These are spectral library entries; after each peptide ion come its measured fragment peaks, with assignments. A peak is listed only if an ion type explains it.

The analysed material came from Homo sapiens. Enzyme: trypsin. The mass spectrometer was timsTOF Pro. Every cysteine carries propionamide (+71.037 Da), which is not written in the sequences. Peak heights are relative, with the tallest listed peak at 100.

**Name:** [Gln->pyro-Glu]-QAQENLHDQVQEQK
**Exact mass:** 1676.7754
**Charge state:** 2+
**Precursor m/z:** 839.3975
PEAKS
peak 258.1475 / 2 [y2-NH3]
peak 311.1376 / 2 [b3]
peak 440.1787 / 2 [b4]
peak 532.2725 / 3 [y4]
peak 554.2233 / 1 [b5]
peak 667.3014 / 2 [b6]
peak 759.4052 / 3 [y6]
peak 804.3647 / 4 [b7]
peak 874.4233 / 1 [y7]
peak 919.3921 / 3 [b8]
peak 1011.4791 / 3 [y8]
peak 1047.4449 / 3 [b9]
peak 1124.5707 / 1 [y9]
peak 1146.5149 / 2 [b10]
peak 1238.6108 / 3 [y10]
peak 1274.5861 / 3 [b11]
peak 1677.7848 / 100 [parent]
Confidence: very high, 99%

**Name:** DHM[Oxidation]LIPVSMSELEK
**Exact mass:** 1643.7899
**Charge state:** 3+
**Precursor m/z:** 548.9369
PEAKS
peak 253.0960 / 6 [b2]
peak 284.1585 / 7 [internal-PVS]
peak 362.1824 / 4 [b6^2+]
peak 389.2357 / 5 [y3]
peak 400.1311 / 19 [b3]
peak 403.1975 / 4 [y7-H2O^2+]
peak 449.2173 / 7 [b4-CH4SO]
peak 510.2549 / 17 [y9^2+]
peak 513.2130 / 72 [b4]
peak 598.3032 / 20 [a5]
peak 605.3141 / 25 [y5]
peak 626.2962 / 56 [b5]
peak 705.3372 / 5 [b6-H2O]
peak 736.3555 / 20 [y6]
peak 822.4260 / 10 [b7]
peak 823.3854 / 100 [y7]
peak 922.4572 / 13 [y8]
peak 1019.4995 / 35 [y9]
Confidence: very high, 99%

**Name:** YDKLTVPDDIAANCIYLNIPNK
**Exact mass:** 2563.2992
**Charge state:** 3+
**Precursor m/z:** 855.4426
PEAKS
peak 358.2112 / 82 [y3]
peak 441.1980 / 14 [internal-PDDI]
peak 471.3019 / 8 [y4]
peak 512.2379 / 12 [internal-PDDIA]
peak 520.2838 / 8 [b4]
peak 583.2760 / 14 [internal-PDDIAA]
peak 585.3350 / 30 [y5]
peak 621.3217 / 17 [b5]
peak 623.3097 / 9 [y10-NH3^2+]
peak 698.4233 / 35 [y6]
peak 702.3797 / 40 [b6-H2O]
peak 720.3966 / 100 [b6]
peak 861.4836 / 68 [y7]
peak 925.4469 / 10 [b16-NH3^2+]
peak 974.5717 / 48 [y8]
peak 1104.0405 / 22 [b19^2+]
peak 1142.5687 / 11 [b10-H2O]
peak 1148.6090 / 37 [y9]
peak 1160.5769 / 37 [b10]
peak 1231.6091 / 9 [b11]
peak 1262.6544 / 14 [y10]
peak 1263.6587 / 18 [y10 isotope]
peak 1302.6505 / 12 [b12]
peak 1333.6962 / 23 [y11]
peak 1685.8300 / 15 [b15-H2O]
peak 1703.8372 / 15 [b15]
peak 1844.9186 / 46 [y16]
peak 2094.0098 / 31 [b18]
Confidence: very high, 99%

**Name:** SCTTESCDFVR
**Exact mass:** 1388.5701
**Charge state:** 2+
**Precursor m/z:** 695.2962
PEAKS
peak 234.0920 / 24 [a2]
peak 262.0862 / 10 [b2]
peak 421.2597 / 10 [y3]
peak 455.1929 / 5 [y7-NH3^2+]
peak 536.2891 / 20 [y4]
peak 555.7531 / 6 [y9-H2O^2+]
peak 575.2045 / 6 [b5-H2O]
peak 593.2281 / 6 [b5]
peak 710.3192 / 36 [y5]
peak 797.3621 / 100 [y6]
peak 926.4006 / 47 [y7]
peak 1010.4315 / 9 [y8-NH3]
peak 1027.4421 / 50 [y8]
peak 1128.4998 / 92 [y9]
Confidence: very high, 99%

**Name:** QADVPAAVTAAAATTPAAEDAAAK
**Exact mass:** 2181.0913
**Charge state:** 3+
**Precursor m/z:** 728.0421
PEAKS
peak 240.1350 / 7 [internal-PAA]
peak 297.1209 / 12 [b3-H2O]
peak 343.1967 / 6 [y4-NH3]
peak 369.1767 / 22 [internal-PAAE]
peak 387.1495 / 7 [internal-AAED]
peak 397.1727 / 5 [b4-NH3]
peak 414.2020 / 7 [b4]
peak 457.2477 / 6 [y5-H2O]
peak 475.2520 / 8 [y5]
peak 484.2066 / 13 [internal-PAAED]
peak 555.2430 / 12 [internal-PAAEDA]
peak 564.2863 / 11 [b6-H2O]
peak 582.2910 / 11 [b6]
peak 604.3033 / 18 [y6]
peak 625.3349 / 9 [a7]
peak 635.3151 / 20 [b7-H2O]
peak 653.3250 / 25 [b7]
peak 657.3271 / 5 [y7-H2O]
peak 675.3333 / 18 [y7]
peak 746.3675 / 8 [y8]
peak 752.3951 / 20 [b8]
peak 835.4430 / 29 [b9-H2O]
peak 843.4209 / 100 [y9]
peak 906.4658 / 59 [b10-H2O]
peak 924.4677 / 16 [b10]
peak 944.4670 / 28 [y10]
peak 1027.5005 / 8 [y11-H2O]
peak 1045.5225 / 17 [y11]
peak 1098.5382 / 5 [y12-H2O]
peak 1116.5576 / 7 [y12]
peak 1187.5895 / 14 [y13]
Confidence: very high, 99%